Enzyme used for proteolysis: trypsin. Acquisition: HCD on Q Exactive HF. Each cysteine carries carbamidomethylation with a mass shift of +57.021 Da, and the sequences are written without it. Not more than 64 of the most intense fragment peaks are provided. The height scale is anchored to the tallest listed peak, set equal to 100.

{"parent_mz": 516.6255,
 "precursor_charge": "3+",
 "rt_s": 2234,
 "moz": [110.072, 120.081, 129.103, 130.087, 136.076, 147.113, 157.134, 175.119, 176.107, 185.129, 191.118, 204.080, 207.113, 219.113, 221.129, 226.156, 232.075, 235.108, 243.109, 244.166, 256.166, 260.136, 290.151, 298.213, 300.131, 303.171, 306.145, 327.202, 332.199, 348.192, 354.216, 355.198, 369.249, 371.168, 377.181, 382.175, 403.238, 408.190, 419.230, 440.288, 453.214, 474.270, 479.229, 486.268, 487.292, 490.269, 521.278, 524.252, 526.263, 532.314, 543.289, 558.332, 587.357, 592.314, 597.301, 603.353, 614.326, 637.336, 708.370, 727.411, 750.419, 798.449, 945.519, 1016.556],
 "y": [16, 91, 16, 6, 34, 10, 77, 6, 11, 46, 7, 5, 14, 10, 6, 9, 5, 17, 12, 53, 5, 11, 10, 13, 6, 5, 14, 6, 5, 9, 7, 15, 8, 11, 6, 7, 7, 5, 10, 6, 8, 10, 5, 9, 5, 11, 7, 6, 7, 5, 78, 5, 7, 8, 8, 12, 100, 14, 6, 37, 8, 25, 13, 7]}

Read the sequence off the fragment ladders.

A neutral mass of 1546.855 Da follows from the precursor at m/z 516.6255 with charge 3+.

y ladder as read from the C-terminus, with water plus a proton (19.018) as the base:
y1 147.113: +128.095 = K
y2 244.166: +97.053 = P
y4 486.268: +242.102 = a gap that fits N + Q (order open)
y5 543.289: +57.021 = G
y6 614.326: +71.037 = A
y7 727.411: +113.085 = L/I
y8 798.449: +71.038 = A
y9 945.519: +147.070 = F
y10 1016.556: +71.037 = A
Interval from the last y ion to the full peptide (MH+): 531.31 = an unread stretch

b series read N-terminus first; origin at a proton (1.007):
b2 185.129: +184.122 = a gap that fits A + L/I (order open)
b3 298.213: +113.084 = L/I
b4 369.249: +71.036 = A
b5 532.314: +163.065 = Y
b6 603.353: +71.039 = A
b7 750.419: +147.066 = F

Sequence with mass gaps: <184.122>LAYAFALAG<242.102>PK. L is written for L/I.

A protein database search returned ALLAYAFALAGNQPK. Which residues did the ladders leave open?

AL weighs 184.121, for the gap of 184.122.
NQ weighs 242.102, for the gap of 242.102.
The whole peptide comes to 1546.851 Da, against 1546.855 measured.

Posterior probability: 0.99
Fragment annotation: 120.081 [imm. F], 129.103 [y1-H2O], 130.087 [y1-NH3], 136.076 [imm. Y], 147.113 [y1], 157.134 [a2], 185.129 [b2], 191.118 [int AF-CO], 207.113 [int AY-CO], 219.113 [int AF], 226.156 [y2-H2O], 235.108 [int AY], 243.109 [int NQ], 244.166 [y2], 256.166 [int ALA], 290.151 [int AFA], 298.213 [b3], 300.131 [int GNQ], 306.145 [int AYA], 332.199 [int FAL], 348.192 [int LAY], 354.216 [y3-H2O], 355.198 [y3-NH3], 369.249 [b4], 371.168 [int AGNQ], 382.175 [int YAF], 403.238 [int AFAL], 419.230 [int LAYA], 453.214 [int AYAF], 486.268 [y4], 526.263 [y5-NH3], 532.314 [b5], 543.289 [y5], 597.301 [y6-NH3], 603.353 [b6], 614.326 [y6], 727.411 [y7], 750.419 [b7], 798.449 [y8], 945.519 [y9], 1016.556 [y10]